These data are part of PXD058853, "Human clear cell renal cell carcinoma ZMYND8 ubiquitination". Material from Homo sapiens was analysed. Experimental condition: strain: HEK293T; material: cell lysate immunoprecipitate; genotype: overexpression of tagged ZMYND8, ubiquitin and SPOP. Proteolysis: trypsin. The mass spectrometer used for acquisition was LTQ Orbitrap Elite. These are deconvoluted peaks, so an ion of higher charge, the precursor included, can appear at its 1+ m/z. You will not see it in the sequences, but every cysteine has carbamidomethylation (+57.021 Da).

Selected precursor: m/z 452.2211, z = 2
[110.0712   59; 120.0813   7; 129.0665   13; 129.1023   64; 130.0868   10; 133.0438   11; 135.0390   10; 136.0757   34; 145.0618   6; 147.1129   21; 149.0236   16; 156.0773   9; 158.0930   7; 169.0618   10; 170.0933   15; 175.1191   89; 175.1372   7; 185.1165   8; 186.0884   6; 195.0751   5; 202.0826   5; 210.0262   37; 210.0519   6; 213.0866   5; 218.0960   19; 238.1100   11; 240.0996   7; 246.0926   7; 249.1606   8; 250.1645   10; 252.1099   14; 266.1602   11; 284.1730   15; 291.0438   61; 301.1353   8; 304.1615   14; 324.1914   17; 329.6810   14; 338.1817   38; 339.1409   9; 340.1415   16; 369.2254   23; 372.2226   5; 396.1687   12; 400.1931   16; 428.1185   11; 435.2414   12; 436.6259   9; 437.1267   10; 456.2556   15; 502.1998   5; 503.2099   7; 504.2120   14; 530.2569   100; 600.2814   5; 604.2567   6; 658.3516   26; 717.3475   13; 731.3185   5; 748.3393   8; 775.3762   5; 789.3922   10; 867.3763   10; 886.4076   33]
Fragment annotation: {"y1 +R": 175.1191, "y2 +E": 304.1615, "y4 +PE": 530.2569, "y5 +K": 658.3516, "y5++": 329.6810, "y6 +M": 789.3922, "b2 +NM": 246.0926, "b5 +KPE": 600.2814, "y1-NH3": 158.0930, "a2": 218.0960}
Best match: NMKPEER
P(correct): 95%
Intensity explained: 26%
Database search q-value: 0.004
From protein: RNA-binding protein 27 (RBM27, Q9P2N5)
Protein positions: 853-859
Taxon: Homo sapiens